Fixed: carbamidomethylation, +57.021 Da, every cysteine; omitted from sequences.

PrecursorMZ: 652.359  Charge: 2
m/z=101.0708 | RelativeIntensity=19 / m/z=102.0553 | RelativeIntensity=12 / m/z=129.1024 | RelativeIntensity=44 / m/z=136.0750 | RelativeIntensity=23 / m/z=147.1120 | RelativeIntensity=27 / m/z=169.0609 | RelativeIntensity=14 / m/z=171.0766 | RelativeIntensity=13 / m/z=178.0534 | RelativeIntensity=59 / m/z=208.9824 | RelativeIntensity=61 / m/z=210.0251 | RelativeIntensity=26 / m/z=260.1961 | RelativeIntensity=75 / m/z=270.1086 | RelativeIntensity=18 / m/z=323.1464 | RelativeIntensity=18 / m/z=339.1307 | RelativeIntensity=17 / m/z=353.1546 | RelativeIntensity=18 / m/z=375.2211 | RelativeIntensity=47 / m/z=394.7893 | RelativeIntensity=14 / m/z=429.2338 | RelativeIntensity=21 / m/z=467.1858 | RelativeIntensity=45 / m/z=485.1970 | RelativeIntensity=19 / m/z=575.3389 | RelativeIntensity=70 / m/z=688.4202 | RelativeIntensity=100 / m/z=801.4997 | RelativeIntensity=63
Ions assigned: 101.0708: Imm-Q, 102.0553: a(1), 129.1024: y(1)-H2O, 147.1120: y(1), 169.0609: b(2)-H2O, 260.1961: y(2), 270.1086: b(3)-H2O, 375.2211: y(3), 429.2338: internal LTVD, 485.1970: b(5)-H2O, 575.3389: y(5), 688.4202: y(6), 801.4997: y(7)
What it could be:
1) EGTSQILTVDLK | secure, 99%
PTMs: none
Elemental formula: C56H98N14O21
Theoretical neutral mass: 1302.7031 Da
Intensity explained: 64%
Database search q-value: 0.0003
Protein match: Amidohydrolase-related domain-containing protein (RAM_41475, A0A9R0P5U6)
Residues: 461-472

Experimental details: Biological source: Amycolatopsis mediterranei S699. Sample conditions: material: cells. Protein cleavage by trypsin. The instrument used was Q Exactive.